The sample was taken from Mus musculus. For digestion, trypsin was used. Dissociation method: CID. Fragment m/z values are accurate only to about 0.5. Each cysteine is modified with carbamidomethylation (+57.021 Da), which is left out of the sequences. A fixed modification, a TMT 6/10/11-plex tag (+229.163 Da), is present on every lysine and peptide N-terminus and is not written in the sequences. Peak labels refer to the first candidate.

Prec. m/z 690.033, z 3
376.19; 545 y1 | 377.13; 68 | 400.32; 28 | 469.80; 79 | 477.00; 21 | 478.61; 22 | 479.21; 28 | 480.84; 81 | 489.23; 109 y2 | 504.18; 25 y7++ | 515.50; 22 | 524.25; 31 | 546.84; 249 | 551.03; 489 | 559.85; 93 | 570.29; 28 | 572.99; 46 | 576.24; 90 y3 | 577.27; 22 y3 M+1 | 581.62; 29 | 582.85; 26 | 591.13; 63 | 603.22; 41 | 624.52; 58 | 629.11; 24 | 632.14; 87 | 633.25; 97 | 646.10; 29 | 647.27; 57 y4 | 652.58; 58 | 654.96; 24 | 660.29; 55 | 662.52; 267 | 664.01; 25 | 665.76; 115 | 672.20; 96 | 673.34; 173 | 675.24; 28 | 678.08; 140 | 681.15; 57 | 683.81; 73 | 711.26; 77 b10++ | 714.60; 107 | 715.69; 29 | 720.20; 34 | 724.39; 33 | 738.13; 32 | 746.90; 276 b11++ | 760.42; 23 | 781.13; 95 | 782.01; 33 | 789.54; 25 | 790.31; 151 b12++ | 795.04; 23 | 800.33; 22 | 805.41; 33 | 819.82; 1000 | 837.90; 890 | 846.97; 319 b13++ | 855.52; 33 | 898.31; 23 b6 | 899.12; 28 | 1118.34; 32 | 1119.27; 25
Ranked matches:
  FTDFGTYTCVASLK (near certain, 99%)
PTMs: only the fixed ones
Theoretical neutral mass: 2067.0753 Da
Bonds covered: 6 of 13
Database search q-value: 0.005
Stretches of unproven order: F1-T6, T8-V10